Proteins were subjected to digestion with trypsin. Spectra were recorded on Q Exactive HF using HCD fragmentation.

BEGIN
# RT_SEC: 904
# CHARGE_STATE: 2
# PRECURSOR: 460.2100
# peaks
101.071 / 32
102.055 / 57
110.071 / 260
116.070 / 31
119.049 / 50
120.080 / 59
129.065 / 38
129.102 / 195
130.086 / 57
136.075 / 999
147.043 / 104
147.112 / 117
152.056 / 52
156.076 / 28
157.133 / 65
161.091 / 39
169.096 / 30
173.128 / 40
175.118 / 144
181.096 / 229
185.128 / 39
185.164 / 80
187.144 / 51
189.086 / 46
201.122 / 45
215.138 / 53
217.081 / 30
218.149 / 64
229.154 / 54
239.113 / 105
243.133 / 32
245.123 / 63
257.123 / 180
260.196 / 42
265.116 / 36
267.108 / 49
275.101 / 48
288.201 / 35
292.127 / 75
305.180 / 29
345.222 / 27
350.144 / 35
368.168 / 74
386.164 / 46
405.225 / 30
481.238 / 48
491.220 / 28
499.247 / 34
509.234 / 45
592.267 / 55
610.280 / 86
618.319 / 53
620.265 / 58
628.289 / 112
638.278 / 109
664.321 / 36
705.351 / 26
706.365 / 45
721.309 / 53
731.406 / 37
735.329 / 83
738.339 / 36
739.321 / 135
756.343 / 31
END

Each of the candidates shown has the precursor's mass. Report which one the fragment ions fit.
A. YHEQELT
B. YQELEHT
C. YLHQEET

Chosen: B (YQELEHT).

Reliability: 0.99
Peak annotations: 257.123: y2 | 386.164: y3 | 499.247: y4 | 628.289: y5 | 756.343: y6 | 292.127: b2 | 102.055: y1-H2O | 239.113: y2-H2O | 481.238: y4-H2O | 610.280: y5-H2O | 738.339: y6-H2O | 739.321: y6-NH3 | 275.101: b2-NH3 | 215.138: EL-CO internal | 243.133: EL internal | 267.108: EH internal | 509.234: ELEH internal | 101.071: imm. Q | 110.071: imm. H | 136.075: imm. Y